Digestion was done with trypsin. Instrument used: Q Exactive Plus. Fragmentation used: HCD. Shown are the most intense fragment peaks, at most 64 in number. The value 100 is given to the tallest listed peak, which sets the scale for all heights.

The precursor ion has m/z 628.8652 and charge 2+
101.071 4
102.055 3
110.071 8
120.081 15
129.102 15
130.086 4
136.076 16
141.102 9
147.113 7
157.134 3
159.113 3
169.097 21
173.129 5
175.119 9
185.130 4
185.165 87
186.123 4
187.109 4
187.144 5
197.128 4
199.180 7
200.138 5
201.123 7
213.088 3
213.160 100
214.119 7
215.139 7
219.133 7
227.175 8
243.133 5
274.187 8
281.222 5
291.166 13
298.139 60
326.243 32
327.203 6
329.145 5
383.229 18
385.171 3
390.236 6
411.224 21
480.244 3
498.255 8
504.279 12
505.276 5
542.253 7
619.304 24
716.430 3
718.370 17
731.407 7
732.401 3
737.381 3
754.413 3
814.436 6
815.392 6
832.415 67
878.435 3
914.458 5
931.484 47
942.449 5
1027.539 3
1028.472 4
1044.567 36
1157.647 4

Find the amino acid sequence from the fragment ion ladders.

The precursor has m/z 628.8652 and charge 2+, which gives a neutral mass of 1255.716 Da.

The y series is read from the C-terminus and starts from water plus a proton (19.018):
y1 147.113: +128.095 = K
y3 291.166: +144.053 = a gap that fits G + S (order open)
y4 390.236: +99.070 = V
y5 504.279: +114.043 = N
y6 619.304: +115.025 = D
y7 718.370: +99.066 = V
y8 832.415: +114.045 = N
y9 931.484: +99.069 = V
y10 1044.567: +113.083 = L/I
y11 1157.647: +113.080 = L/I
From the last y ion to the whole peptide (MH+): 99.08 = V

Start at 1.007 (a proton) and follow the b series from the N-terminus:
b2 213.160: +212.153 = a gap that fits L/I + V (order open)
b3 326.243: +113.083 = L/I

Sequence with mass gaps: VLLVNVDNV[gap 144.053]K. I and L are not distinguished.

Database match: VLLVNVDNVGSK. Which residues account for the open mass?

144.053: GS, 144.053 by calculation
The whole peptide comes to 1255.714 Da, against 1255.716 measured.

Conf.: 99%
Peak assignments: b2 at 213.160, a2 at 185.165, y8 at 832.415, y9 at 931.484, y10 at 1044.567, b3 at 326.243, y6 at 619.304, y7 at 718.370, y1-H2O at 129.102, y3 at 291.166, y5 at 504.279, int. LL at 227.175, int. LL-CO at 199.180, y1 at 147.113, int. VN at 214.119, int. LVN at 327.203, y4 at 390.236, y8-NH3 at 815.392, int. NVD at 329.145, y9-NH3 at 914.458, int. VN-CO at 186.123, y1-NH3 at 130.086, y11 at 1157.647, y10-NH3 at 1027.539